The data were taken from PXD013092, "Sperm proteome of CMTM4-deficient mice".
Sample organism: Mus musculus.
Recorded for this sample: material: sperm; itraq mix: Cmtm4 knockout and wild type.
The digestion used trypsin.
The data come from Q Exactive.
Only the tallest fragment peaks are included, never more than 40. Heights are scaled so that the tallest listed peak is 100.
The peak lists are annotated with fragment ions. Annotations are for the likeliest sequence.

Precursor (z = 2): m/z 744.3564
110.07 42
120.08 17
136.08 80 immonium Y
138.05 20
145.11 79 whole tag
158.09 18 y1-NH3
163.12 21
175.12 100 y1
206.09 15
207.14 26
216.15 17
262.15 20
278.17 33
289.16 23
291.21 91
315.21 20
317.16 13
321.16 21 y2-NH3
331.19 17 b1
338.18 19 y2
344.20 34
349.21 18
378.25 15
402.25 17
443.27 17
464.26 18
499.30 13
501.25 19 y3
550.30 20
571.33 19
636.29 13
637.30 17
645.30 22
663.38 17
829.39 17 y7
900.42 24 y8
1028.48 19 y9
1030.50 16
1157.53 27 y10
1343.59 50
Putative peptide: (itraq4)-WEQAGAAEYYR
Posterior probability: 99%
Also possible: -
Modified residues: an iTRAQ 4-plex tag on the N-terminus | Calculated monoisotopic mass: 1486.6963 Da | Matched intensity: 40% | Backbone bonds with an ion: 7 of 10 | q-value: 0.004 | Precursor neutral mass: 1486.698 Da